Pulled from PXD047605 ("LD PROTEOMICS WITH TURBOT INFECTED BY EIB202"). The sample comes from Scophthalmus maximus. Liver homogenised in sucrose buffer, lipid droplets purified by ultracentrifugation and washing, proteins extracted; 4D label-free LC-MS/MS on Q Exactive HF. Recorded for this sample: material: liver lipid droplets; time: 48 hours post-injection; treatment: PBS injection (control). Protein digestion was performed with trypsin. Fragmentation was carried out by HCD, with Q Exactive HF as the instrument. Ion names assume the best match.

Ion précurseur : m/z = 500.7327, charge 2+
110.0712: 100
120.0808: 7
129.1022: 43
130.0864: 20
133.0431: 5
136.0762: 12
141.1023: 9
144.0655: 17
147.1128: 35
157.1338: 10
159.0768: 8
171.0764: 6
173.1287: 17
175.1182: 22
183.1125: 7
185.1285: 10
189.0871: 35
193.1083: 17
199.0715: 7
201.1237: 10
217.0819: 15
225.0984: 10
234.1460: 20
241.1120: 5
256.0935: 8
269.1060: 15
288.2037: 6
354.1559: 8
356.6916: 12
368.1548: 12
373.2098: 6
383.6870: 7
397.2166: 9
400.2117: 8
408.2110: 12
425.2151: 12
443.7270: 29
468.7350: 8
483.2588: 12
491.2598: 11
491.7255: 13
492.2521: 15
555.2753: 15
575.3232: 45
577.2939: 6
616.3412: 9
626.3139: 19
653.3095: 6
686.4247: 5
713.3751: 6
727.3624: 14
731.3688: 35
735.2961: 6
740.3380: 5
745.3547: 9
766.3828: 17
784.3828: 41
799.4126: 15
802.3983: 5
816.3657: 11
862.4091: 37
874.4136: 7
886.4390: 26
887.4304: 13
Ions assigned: [(147.1128, "y1 +K"), (234.1460, "y2 +S"), (408.2110, "y4 +SS"), (555.2753, "y5 +F"), (626.3139, "y6 +A"), (727.3624, "y7 +T"), (784.3828, "y8 +G"), (217.0819, "b2 +DT"), (129.1022, "y1-H2O"), (130.0864, "y1-NH3"), (383.6870, "y8-H2O^2"), (199.0715, "b2-H2O"), (256.0935, "b3-H2O"), (189.0871, "a2"), (491.7255, "parent-H2O^2"), (120.0808, "immonium F")]
Shortlist: {"DTGTAFSSSK": "confident"}
Calculated mass: 999.4509 Da
Bond coverage: 7 of 9
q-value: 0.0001
Residues the ladder does not order: D1-T2
Probably mixed in: LSSHPMLSK [z=2] - b2 201.1237, b4 425.2151, y5 575.3232, b6 653.3095, y7 799.4126, y8 886.4390